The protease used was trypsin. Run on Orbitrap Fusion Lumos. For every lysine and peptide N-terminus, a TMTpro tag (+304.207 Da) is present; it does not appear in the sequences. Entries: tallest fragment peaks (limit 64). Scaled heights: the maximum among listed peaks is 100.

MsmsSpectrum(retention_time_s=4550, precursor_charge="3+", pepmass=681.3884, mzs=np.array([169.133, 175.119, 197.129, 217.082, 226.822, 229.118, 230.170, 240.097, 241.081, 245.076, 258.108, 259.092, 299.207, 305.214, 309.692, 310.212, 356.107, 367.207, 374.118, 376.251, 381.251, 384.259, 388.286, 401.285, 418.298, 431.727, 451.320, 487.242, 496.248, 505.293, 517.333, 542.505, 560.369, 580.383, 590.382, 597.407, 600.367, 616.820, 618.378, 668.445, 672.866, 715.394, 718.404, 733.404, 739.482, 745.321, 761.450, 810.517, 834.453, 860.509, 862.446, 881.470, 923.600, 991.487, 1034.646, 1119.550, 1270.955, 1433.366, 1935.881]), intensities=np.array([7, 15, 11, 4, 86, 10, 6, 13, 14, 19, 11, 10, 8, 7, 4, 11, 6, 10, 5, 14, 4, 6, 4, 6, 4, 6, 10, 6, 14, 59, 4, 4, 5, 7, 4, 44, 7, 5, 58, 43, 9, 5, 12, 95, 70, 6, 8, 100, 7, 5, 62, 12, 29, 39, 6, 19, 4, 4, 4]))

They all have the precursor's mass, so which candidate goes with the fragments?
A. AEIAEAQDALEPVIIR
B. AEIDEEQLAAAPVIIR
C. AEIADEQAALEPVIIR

Candidate B, AEIDEEQLAAAPVIIR.

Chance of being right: 99%
Ions assigned: y8 810.52, b4 733.40, y7 739.48, b5 862.45, b2 505.29, b3 618.38, y5 597.41, y6 668.45, b6 991.49, y9 923.60, int DE 245.08, b7 1119.55, y1 175.12, b1 376.25, int EE-H2O 241.08, int EQ-H2O 240.10, int PV 197.13, int PVI 310.21, int EQ 258.11, int EE 259.09, int ID 229.12, y5²⁺ 299.21, b3-H2O 600.37, a5 834.45, int PV-CO 169.13, y5-NH3 580.38, whole tag 305.21, y3 401.29, y3-NH3 384.26, int DEE-H2O 356.11, int DEE 374.12, b4-H2O 715.39, int DE-CO 217.08, int APVI 381.25, a3 590.38